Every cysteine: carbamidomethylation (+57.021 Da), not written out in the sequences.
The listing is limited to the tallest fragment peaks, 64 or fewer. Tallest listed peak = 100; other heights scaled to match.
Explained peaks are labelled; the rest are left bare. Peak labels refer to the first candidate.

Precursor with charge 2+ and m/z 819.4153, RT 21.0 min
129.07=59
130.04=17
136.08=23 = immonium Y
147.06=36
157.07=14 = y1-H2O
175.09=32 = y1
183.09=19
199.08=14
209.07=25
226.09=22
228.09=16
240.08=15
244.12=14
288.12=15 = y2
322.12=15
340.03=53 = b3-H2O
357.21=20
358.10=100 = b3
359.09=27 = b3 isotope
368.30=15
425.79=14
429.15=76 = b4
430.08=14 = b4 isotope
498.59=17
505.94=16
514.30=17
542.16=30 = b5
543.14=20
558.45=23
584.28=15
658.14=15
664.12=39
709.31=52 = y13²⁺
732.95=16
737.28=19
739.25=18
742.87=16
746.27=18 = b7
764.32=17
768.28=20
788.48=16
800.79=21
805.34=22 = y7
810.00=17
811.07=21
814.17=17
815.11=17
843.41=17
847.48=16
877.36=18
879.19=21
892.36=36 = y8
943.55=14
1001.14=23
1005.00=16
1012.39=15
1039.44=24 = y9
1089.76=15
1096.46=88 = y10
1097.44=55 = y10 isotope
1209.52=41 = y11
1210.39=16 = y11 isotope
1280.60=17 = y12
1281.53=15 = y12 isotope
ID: GYHAIGFSQGGQFLR
Probability correct: 99%
Mods: none | Theoretical neutral mass: 1636.8110 Da | Mass error: +3.1 ppm | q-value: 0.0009

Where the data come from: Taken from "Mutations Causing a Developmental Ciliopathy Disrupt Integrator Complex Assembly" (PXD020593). Species listed for the study: Drosophila melanogaster and Homo sapiens. Cleaved with trypsin. What were the spectra measured on? Orbitrap Fusion. MS2 resolution: low (0.5 m/z tolerance).